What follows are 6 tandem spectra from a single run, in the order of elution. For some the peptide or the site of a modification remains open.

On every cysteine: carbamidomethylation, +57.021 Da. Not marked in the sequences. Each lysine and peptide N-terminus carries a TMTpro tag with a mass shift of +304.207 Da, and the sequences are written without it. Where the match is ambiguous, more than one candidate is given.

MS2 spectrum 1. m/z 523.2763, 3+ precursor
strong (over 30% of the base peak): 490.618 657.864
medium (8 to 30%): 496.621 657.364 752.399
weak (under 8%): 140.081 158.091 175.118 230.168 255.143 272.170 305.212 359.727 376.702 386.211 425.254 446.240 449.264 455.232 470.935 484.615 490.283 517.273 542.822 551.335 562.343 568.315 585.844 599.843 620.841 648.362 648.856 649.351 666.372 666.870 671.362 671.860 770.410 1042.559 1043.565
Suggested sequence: GSIRPSIS(ph)NPR
Confidence in the match: 95%
Lower-ranked matches: GSIRPS(ph)ISNPR - 5%
The doubt is over which residue is modified.
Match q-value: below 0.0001
Explained peaks for the leading candidate: 175.12: y(1) +R, 272.17: y(2) +P, 386.21: y(3) +N, 449.26: b(2) +GS, 562.34: b(3) +I, 359.73: b(4)^2+ +R, 158.09: y(1)-NH3, 255.14: y(2)-NH3, 455.23: y(4)-H3PO4, 568.32: y(5)-H3PO4, 752.40: y(7)-H3PO4, 376.70: y(7)-H3PO4^2+, 542.82: b(8)-H3PO4^2+, 599.84: b(9)-H3PO4^2+, 648.36: b(10)-H3PO4^2+, 490.62: prec-H3PO4^3+, 517.27: prec-H2O^3+, 305.21: intact tag

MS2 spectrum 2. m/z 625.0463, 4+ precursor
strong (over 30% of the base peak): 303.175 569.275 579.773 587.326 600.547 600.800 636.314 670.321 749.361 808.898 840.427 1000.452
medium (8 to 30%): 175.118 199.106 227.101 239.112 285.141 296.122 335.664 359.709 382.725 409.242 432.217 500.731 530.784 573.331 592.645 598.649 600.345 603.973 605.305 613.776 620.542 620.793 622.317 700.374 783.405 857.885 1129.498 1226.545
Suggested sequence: S(ph)TRSVENLPECGITHEQR
Confidence in the match: 50%
Lower-ranked matches: STRS(ph)VENLPECGITHEQR - 35%; ST(ph)RSVENLPECGITHEQR - 10%
The doubt is over which residue is modified.
Explained peaks for the leading candidate: 175.12: y(1) +R, 303.18: y(2) +Q, 432.22: y(3) +E, 569.28: y(4) +H, 285.14: y(4)^2+, 670.32: y(5) +T, 335.66: y(5)^2+, 783.41: y(6) +I, 840.43: y(7) +G, 1000.45: y(8) +C, 500.73: y(8)^2+, 1129.50: y(9) +E, 1226.55: y(10) +P, 613.78: y(10)^2+, 579.77: b(7)^2+, 636.31: b(8)^2+ +L, 749.36: b(10)^2+ +PE, 857.89: b(12)^2+ +CG, 359.71: b(4)-H3PO4^2+, 409.24: b(5)-H3PO4^2+, 530.78: b(7)-H3PO4^2+, 587.33: b(8)-H3PO4^2+, 700.37: b(10)-H3PO4^2+, 808.90: b(12)-H3PO4^2+, 600.55: prec-H3PO4^4+, 620.54: prec-H2O^4+, 620.79: prec-NH3^4+, 199.11: internal PE-CO, 227.10: internal PE, 239.11: internal TH, 600.80: prec-H3PO4^4+ isotope

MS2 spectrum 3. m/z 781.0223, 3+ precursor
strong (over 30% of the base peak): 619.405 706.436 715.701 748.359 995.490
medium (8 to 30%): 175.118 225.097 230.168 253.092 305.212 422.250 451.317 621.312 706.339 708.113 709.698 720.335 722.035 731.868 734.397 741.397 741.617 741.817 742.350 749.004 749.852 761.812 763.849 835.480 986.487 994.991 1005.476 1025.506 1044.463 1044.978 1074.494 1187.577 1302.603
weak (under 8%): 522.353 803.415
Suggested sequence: GSGDIS(ph)SDS(ph)IDHSPAK
Confidence in the match: 60%
Lower-ranked matches: GSGDISS(ph)DS(ph)IDHSPAK - 30%; GSGDIS(ph)S(ph)DSIDHSPAK - 5%
The doubt is over which residue is modified.
Explained peaks for the leading candidate: 451.32: y(1) +K, 522.35: y(2) +A, 619.41: y(3) +P, 706.44: y(4) +S, 422.25: y(5)^2+ +H, 621.31: b(4), 734.40: b(5) +I, 803.42: b(6)-H3PO4, 1005.48: b(8)-H3PO4, 748.36: prec-H3PO4^3+, 305.21: intact tag

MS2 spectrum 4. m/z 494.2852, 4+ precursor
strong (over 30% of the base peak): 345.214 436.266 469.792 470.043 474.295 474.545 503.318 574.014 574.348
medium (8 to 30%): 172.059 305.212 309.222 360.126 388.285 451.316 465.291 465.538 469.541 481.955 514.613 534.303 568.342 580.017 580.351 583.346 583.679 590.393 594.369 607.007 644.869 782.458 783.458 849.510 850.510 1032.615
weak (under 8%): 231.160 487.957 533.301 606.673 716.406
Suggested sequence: RIDIS(ph)PSTLRK
Confidence in the match: 90%
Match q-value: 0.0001
Explained peaks: 451.32: y(1) +K, 503.32: y(6)^2+, 231.16: b(1)^2+ +R, 345.21: b(3)^2+ +ID, 590.39: y(2)-NH3, 594.37: y(8)-H3PO4^2+, 436.27: b(5)-H3PO4^2+, 469.79: prec-H3PO4^4+, 305.21: intact tag, 470.04: prec-H3PO4^4+ isotope

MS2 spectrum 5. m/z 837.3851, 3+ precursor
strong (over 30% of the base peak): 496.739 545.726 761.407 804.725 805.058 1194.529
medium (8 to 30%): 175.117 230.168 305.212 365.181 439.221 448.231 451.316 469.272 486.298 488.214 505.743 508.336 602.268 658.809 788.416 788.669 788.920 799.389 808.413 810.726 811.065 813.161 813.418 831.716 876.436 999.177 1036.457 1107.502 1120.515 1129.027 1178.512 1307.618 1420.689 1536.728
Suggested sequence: TRS(ph)MDDLLSACDTSSPLTR
Confidence in the match: 55%
Lower-ranked matches: T(ph)RSMDDLLSACDTSSPLTR - 45%
The doubt is over which residue is modified.
Explained peaks for the leading candidate: 175.12: y(1) +R, 486.30: y(4) +PLT, 761.41: y(7) +TSS, 876.44: y(8) +D, 1036.46: y(9) +C, 1107.50: y(10) +A, 1194.53: y(11) +S, 1307.62: y(12) +L, 1420.69: y(13) +L, 365.18: b(3)^2+ +TRS(ph), 488.21: b(5)^2+ +MD, 545.73: b(6)^2+ +D, 602.27: b(7)^2+ +L, 658.81: b(8)^2+ +L, 469.27: y(4)-NH3, 439.22: b(5)-H3PO4^2+, 496.74: b(6)-H3PO4^2+, 1536.73: b(11)-H3PO4, 804.73: prec-H3PO4^3+, 831.72: prec-NH3^3+, 305.21: intact tag

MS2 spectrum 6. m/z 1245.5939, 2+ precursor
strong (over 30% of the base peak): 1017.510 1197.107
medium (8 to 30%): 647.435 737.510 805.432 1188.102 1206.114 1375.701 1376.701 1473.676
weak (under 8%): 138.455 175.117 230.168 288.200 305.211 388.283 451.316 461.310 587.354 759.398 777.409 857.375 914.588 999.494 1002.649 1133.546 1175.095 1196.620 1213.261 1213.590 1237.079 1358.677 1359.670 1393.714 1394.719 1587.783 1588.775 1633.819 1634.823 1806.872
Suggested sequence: RGS(ph)GDTSSLIDPDTSLSELR
Confidence in the match: 90%
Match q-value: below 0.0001
Explained peaks: 175.12: y(1) +R, 288.20: y(2) +L, 805.43: y(7), 1017.51: y(9) +PD, 1633.82: y(15), 461.31: b(1) +R, 857.38: b(5), 1473.68: b(11), 999.49: y(9)-H2O, 587.35: b(3)-H3PO4, 759.40: b(5)-H3PO4, 1375.70: b(11)-H3PO4, 1587.78: b(13)-H3PO4, 1237.08: prec-NH3^2+, 305.21: intact tag, 1376.70: b(11)-H3PO4 isotope, 1588.78: b(13)-H3PO4 isotope, 1634.82: y(15) isotope

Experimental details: The study covers Homo sapiens and Bos taurus. The sample: strain: Expi293; material: cell line tryptic peptides; treatment: pooled quench conditions; extract: phosphopeptide enriched (Zr IMAC); pooled channels: Tris, hydroxylamine, methylamine quench. Digested with trypsin. Instrument = Orbitrap Ascend; fragmentation = HCD.